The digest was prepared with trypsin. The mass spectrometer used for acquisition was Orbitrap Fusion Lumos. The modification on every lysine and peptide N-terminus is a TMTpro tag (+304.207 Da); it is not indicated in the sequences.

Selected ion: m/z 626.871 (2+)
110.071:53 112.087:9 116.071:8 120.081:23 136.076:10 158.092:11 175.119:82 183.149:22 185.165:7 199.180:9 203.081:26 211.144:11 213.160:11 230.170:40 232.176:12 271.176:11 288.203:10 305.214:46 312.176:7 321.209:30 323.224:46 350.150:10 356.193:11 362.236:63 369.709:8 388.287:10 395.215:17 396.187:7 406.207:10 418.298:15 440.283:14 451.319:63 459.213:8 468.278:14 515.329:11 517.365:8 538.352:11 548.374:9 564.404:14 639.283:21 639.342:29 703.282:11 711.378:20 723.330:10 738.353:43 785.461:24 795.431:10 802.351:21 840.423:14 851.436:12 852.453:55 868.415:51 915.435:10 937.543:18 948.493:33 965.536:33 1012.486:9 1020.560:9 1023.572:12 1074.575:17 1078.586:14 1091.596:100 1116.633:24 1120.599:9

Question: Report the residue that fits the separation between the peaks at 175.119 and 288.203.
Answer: The gap amounts to 113.084; the matching residue is leucine or isoleucine (L/I) at residue mass 113.084.

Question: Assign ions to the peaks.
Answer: 112.087 (imm R-NH3) | 136.076 (imm Y) | 158.092 (y1-NH3) | 175.119 (y1) | 271.176 (y2-NH3) | 288.203 (y2) | 305.214 (tag ion) | 440.283 (a1) | 468.278 (b1) | 515.329 (y5) | 639.342 (b3) | 785.461 (y8) | 795.431 (b5) | 852.453 (b6) | 937.543 (a7) | 965.536 (b7)

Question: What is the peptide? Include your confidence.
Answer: YGNVGGLIR
Match probability: 99%

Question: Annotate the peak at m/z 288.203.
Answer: m/z 288.203 = y2; the last 2 residues (IR), charge 1+.

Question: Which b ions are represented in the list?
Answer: b1, b3, b5, b6 and b7.

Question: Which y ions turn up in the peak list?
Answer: y1, y2, y5 and y8.